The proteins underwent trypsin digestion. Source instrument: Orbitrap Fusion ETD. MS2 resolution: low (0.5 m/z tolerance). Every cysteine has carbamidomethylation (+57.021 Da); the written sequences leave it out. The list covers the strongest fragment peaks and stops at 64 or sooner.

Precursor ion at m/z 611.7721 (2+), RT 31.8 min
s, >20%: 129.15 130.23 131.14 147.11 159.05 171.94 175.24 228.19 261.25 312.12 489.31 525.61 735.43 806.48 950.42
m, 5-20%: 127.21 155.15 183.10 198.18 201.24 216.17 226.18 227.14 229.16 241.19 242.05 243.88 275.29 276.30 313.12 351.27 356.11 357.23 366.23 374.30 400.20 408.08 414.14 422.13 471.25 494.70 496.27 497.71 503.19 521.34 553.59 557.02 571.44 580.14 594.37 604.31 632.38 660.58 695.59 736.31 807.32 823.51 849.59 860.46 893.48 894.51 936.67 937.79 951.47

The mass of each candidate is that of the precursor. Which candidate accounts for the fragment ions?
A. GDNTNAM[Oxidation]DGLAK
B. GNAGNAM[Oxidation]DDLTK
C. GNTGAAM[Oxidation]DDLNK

Answer C: GNTGAAM[Oxidation]DDLNK. Matching b and y ions: 4 for A, 4 for B and 9 for C.

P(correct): 0.99
Marked peaks: y1-H2O (129.15) | y1 (147.11) | b2-NH3 (155.15) | b2 (171.94) | y2 (261.25) | b4-H2O (312.12) | y3-NH3 (357.23) | y3 (374.30) | y4-H2O (471.25) | y4 (489.31) | y5 (604.31) | y8 (893.48) | y9 (950.42) | y9 isotope (951.47)